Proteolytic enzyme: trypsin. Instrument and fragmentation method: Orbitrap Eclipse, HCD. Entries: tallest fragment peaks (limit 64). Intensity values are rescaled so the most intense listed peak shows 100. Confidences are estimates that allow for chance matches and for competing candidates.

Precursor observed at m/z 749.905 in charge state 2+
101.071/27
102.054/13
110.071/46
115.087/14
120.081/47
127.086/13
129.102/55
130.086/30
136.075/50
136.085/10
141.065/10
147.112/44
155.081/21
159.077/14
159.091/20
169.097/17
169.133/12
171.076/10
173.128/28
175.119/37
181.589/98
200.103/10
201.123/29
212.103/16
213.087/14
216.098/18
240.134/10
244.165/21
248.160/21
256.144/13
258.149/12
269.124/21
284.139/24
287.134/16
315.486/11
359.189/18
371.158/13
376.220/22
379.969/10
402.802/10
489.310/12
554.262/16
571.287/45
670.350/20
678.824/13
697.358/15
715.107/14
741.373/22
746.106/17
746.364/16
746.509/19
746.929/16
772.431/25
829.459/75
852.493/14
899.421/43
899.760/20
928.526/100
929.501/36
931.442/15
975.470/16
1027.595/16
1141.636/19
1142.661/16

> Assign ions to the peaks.
| m/z | ion |
|---|---|
| 101.071 | immonium Q |
| 129.102 | y1-H2O |
| 130.086 | y1-NH3 |
| 141.065 | b2-H2O |
| 147.112 | y1 |
| 159.077 | b2 |
| 159.091 | immonium W |
| 248.160 | y2 |
| 269.124 | b3-H2O |
| 287.134 | b3 |
| 359.189 | y3-NH3 |
| 376.220 | y3 |
| 489.310 | y4 |
| 554.262 | b6-NH3 |
| 571.287 | b6 |
| 670.350 | b7 |
| 772.431 | y6 |
| 829.459 | y7 |
| 928.526 | y8 |
| 1027.595 | y9 |
| 1141.636 | y10 |

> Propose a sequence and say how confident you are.
ASQANVVGPWIQTK [confident, 99%]

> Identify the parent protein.
Alpha-actinin-4 (ACTN4, O43707), residues 655 to 668.

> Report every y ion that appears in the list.
y1, y2, y3, y4, y6, y7, y8, y9 and y10.